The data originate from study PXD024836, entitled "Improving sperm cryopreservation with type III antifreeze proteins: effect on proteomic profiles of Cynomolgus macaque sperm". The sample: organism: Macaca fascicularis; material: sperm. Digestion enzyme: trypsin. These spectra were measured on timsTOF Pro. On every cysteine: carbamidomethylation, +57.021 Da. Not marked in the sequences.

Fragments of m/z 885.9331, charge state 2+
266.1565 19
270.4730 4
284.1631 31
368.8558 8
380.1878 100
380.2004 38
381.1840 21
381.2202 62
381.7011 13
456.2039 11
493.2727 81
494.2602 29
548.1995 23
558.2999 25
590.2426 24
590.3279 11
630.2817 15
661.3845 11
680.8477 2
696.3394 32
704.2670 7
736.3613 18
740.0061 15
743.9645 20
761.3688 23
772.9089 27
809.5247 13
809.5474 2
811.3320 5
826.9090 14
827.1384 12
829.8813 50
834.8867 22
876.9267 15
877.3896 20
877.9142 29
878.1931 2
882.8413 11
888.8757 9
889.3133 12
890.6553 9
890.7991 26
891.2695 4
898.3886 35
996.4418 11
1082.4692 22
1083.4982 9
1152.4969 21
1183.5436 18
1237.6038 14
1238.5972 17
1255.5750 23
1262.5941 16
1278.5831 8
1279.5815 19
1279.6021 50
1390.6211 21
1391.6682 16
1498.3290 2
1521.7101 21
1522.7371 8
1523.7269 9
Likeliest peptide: LHELPVSCVSMHPHK
Conf.: 0.90
Other possibilities: none in contention
Mods: only the fixed ones | Theoretical neutral mass: 1769.8705 Da | Share of listed intensity explained: 36% | Backbone bonds with an ion: 7 of 14 | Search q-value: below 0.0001 | Order not shown by the fragments: L1-E3, S7-V9, S10-H12, H14-K15
Peaks accounted for:
284.1631 → y2 +HK
381.2202 → y3 +P
736.3613 → y6 +SMH
1082.4692 → y9 +SCV
1278.5831 → y11 +PV
1391.6682 → y12 +L
696.3394 → y12++
380.1878 → b3 +LHE
493.2727 → b4 +L
590.3279 → b5 +P
1390.6211 → b12
266.1565 → y2-H2O
876.9267 → precursor-H2O++
630.2817 → int(PVSCVS)